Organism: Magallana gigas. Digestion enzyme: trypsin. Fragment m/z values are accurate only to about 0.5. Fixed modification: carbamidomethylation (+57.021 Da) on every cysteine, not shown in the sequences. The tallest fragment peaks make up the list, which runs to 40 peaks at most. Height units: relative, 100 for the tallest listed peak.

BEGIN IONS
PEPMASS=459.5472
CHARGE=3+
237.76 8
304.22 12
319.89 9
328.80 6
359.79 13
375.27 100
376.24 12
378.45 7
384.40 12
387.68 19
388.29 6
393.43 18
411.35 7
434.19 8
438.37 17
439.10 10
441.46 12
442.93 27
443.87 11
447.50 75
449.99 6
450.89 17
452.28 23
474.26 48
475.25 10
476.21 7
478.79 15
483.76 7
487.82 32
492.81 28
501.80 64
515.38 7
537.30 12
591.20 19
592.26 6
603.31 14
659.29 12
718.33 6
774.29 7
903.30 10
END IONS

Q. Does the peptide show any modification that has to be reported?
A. No reportable modification.

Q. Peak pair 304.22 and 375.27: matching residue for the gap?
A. The gap amounts to 71.05; the matching residue is alanine (A) at residue mass 71.04.

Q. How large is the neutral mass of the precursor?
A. The expression (m/z − 1.00728) × 3 evaluates to 1375.620 Da.

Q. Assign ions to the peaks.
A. b4 2+ or y4 2+ (237.76); y2 (304.22); y6 2+ (359.79); y3 (375.27); y3 isotope (376.24); b8 2+ (387.68); y9 2+ or b9 2+ (452.28); y4 or b4 (474.26); b10-H2O 2+ (492.81); b10 2+ (501.80); b11 2+ (537.30); y5 (603.31); b7 (659.29); y6 (718.33); b8 (774.29); b9 or y9 (903.30)

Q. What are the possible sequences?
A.
1) SKEEGGADEVAER (99%)

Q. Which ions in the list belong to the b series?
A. b7, b8, b10 and b11.

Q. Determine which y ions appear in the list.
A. y2, y3, y5 and y6.